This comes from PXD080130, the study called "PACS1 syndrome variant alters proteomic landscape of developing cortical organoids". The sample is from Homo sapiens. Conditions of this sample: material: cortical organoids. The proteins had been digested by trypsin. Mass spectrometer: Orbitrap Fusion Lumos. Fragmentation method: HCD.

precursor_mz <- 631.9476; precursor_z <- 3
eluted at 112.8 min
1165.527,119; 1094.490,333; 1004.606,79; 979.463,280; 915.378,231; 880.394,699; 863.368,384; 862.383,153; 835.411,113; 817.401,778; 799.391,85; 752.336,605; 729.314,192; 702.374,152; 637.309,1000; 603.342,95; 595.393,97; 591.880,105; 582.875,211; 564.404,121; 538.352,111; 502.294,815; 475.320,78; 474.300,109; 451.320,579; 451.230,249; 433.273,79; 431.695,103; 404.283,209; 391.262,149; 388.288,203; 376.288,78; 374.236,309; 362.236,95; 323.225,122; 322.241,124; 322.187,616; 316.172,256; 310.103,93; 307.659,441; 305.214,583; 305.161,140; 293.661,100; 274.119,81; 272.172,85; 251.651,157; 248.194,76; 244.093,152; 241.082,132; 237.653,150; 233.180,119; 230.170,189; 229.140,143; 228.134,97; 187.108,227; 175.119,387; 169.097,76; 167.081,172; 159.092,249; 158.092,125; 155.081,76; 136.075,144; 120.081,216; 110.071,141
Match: (tmtpro)-S(ph)QEADVQDWEFR
Assignment confidence: confident, 99%
Modified residues: a TMTpro tag on the N-terminus and phosphorylation on S1; Formula: C73[13C]7H118N19[15N]2O30P; Mass error: -3.0 ppm; Intensity explained: 59%; Bond coverage: 9 of 11; Taxon: Homo sapiens; Measured neutral mass: 1892.821 Da; Order taken from the database: S1-E3
Annotated peaks:
120.081 → Imm-F
158.092 → y1-NH3+
159.092 → Imm-W
175.119 → y1+
228.134 → internal VQ
244.093 → internal QD
305.161 → y2-NH3+
305.214 → intact tag
322.187 → y2+
431.695 → y6-H2O++
451.230 → y3+
502.294 → b2-H3PO4+
637.309 → y4+
702.374 → b4-H3PO4+
729.314 → b3+
752.336 → y5+
817.401 → b5-H3PO4+
862.383 → y6-H2O+
863.368 → y6-NH3+
880.394 → y6+
915.378 → b5+
979.463 → y7+
1094.490 → y8+
1165.527 → y9+